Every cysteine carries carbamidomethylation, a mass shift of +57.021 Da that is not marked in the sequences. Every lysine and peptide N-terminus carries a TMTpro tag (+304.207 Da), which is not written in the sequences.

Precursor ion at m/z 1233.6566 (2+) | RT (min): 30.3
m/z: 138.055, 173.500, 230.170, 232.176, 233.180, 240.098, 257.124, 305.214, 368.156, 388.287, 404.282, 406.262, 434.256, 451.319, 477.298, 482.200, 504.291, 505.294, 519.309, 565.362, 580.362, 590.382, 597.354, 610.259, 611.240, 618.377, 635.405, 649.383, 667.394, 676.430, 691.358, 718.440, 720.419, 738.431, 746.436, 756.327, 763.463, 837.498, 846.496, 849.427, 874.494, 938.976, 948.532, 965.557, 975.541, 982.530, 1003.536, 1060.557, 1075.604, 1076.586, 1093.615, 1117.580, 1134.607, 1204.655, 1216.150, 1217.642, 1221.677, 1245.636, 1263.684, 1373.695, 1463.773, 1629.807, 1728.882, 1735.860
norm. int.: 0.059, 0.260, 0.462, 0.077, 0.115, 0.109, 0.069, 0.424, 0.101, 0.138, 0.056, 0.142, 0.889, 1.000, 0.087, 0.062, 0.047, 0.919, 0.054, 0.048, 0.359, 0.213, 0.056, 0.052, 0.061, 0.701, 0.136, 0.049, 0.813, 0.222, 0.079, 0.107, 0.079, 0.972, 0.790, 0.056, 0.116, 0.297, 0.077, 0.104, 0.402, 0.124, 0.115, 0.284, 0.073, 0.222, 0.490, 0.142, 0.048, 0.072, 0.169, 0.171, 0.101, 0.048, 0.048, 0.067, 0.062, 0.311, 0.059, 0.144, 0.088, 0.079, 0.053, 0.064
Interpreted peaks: 257.124 QQ internal; 305.214 whole tag; 406.262 a1; 434.256 b1; 451.319 y1; 477.298 a2; 505.294 b2; 580.362 y2; 590.382 a3; 618.377 b3; 649.383 y3-H2O; 667.394 y3; 718.440 a4; 720.419 y4-H2O; 738.431 y4; 746.436 b4; 837.498 y5; 846.496 a5; 874.494 b5; 948.532 y6-NH3; 965.557 y6; 975.541 a6; 1003.536 b6; 1060.557 b7; 1075.604 y7-H2O; 1076.586 y7-NH3; 1093.615 y7; 1117.580 b8; 1204.655 y8-NH3; 1217.642 a9; 1221.677 y8; 1245.636 b9; 1373.695 b10; 1463.773 y11; 1629.807 b12; 1728.882 b13
Peptide candidates:
1) EALQQEGGQQQQVASEK (99%)
Chemical formula: C91[13C]14H174N26[15N]4O37 | Error: -0.8 ppm | Explained intensity: 78% | Bond coverage: 16 of 16 | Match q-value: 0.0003 | Order taken from the database: none

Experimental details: The sample was sourced from Rattus norvegicus. Conditions of this sample: material: whole brain. Proteolysis was carried out with trypsin. Data were collected with HCD fragmentation on Orbitrap Fusion.